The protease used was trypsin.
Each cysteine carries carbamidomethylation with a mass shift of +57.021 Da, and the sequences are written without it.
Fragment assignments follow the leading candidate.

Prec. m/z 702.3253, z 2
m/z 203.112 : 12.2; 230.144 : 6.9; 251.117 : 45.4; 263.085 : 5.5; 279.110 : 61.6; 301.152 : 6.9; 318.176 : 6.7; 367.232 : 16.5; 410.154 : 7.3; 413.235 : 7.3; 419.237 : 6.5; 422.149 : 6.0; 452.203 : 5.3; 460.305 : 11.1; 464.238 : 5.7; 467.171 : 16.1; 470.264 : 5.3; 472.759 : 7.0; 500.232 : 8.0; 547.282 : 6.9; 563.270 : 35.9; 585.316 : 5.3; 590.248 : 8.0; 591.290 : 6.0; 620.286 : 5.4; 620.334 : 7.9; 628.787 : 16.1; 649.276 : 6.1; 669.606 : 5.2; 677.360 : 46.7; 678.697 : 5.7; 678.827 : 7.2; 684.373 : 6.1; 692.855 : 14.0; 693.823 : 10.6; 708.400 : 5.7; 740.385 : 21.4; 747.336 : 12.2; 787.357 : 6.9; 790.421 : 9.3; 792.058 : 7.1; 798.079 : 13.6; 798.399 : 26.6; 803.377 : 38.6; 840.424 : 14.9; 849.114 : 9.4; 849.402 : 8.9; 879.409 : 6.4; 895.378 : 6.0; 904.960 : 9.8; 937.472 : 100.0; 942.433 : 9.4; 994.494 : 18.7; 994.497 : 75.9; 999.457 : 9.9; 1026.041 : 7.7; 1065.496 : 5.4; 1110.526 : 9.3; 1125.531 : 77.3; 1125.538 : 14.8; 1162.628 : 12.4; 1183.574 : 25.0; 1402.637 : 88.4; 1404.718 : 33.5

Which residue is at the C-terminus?
K (lysine).

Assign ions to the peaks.
- 460.305: y4
- 620.334: y5
- 677.360: y6
- 840.424: y7
- 937.472: y8
- 994.497: y9
- 1125.538: y10
- 563.270: y10(2+)
- 628.787: y11(2+)
- 279.110: b2
- 410.154: b3
- 467.171: b4
- 230.144: y2-H2O
- 620.286: y11-NH3(2+)
- 251.117: a2
- 693.823: precursor-NH3(2+)

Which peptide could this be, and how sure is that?
1. FMMGPYGCLVTK - 0.99

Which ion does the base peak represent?
The peak at m/z 937.472 is the ion y8, which here means the last 8 residues (PYGCLVTK), charge 1+.